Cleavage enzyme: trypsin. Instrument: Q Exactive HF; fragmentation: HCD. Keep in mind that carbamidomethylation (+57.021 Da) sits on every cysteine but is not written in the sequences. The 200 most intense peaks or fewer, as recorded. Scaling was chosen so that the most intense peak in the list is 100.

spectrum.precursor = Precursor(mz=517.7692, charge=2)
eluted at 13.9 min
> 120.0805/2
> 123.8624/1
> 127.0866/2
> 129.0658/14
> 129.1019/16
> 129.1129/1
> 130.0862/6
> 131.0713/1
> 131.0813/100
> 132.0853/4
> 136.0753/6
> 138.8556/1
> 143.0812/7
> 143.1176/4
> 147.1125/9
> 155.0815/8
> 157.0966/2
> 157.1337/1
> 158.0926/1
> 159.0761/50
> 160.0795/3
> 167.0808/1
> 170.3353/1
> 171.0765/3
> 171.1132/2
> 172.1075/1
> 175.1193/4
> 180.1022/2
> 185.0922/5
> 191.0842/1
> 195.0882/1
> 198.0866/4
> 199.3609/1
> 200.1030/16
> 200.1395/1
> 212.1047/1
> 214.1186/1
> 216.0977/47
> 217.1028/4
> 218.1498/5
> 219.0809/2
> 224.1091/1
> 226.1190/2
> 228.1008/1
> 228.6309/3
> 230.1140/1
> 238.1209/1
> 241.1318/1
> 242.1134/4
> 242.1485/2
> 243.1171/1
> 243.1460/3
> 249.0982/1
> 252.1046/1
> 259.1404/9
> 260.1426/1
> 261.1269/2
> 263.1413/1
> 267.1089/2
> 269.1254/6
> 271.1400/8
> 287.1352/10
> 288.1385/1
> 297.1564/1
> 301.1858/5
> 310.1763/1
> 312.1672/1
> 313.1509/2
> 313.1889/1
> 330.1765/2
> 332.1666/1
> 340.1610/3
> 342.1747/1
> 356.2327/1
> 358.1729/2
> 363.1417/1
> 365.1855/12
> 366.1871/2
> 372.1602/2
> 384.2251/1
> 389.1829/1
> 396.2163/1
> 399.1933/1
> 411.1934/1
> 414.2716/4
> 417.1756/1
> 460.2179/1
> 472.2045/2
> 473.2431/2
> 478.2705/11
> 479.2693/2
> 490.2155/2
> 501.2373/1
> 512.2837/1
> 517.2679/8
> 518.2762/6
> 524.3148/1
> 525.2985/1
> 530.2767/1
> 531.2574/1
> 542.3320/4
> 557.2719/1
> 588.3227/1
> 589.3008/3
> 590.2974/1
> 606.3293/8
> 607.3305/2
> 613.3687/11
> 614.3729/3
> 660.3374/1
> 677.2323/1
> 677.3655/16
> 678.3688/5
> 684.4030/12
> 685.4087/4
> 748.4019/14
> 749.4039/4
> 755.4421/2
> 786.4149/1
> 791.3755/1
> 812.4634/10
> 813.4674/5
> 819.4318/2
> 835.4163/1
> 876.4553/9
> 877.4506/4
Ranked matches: {"SAGAAAQLM[Oxidation]AK": "99%"}
Modifications: oxidation on M9 | Calculated monoisotopic mass: 1033.5226 Da | Precursor error: +1.2 ppm | Matched intensity: 80% | Precursor neutral mass: 1033.524 Da | Residues whose order the peaks leave open: S1-A2
What each peak is:
129.07,AG internal
129.10,y1-H2O
130.09,y1-NH3
131.08,a2
132.09,a2 iso1
143.08,AA internal
147.11,y1
159.08,b2
160.08,b2 iso1
172.11,AQ-CO internal
191.08,M[Oxidation]A-CO internal
198.09,b3-H2O
200.10,AQ internal
200.14,y2-H2O
214.12,AAA internal
216.10,b3
217.10,b3 iso1
218.15,y2
219.08,M[Oxidation]A internal
242.15,QL internal
259.14,a4
260.14,a4 iso1
261.13,LM[Oxidation] internal
269.13,b4-H2O
271.14,AAQ internal
287.14,b4
288.14,b4 iso1
301.19,y3-CH4SO
313.19,AQL internal
330.18,a5
332.17,LM[Oxidation]A internal
340.16,b5-H2O
342.17,AAAQ internal
358.17,b5
365.19,y3
366.19,y3 iso1
384.23,AAQL internal
389.18,QLM[Oxidation] internal
411.19,b6-H2O
414.27,y4-CH4SO
478.27,y4
479.27,y4 iso1
542.33,y5-CH4SO
557.27,b7
589.30,y5-NH3
606.33,y5
607.33,y5 iso1
613.37,y6-CH4SO
614.37,y6-CH4SO iso1
660.34,y6-NH3
677.37,y6
678.37,y6 iso1
684.40,y7-CH4SO
685.41,y7-CH4SO iso1
748.40,y7
749.40,y7 iso1
755.44,y8-CH4SO
812.46,y9-CH4SO
813.47,y9-CH4SO iso1
819.43,y8
876.46,y9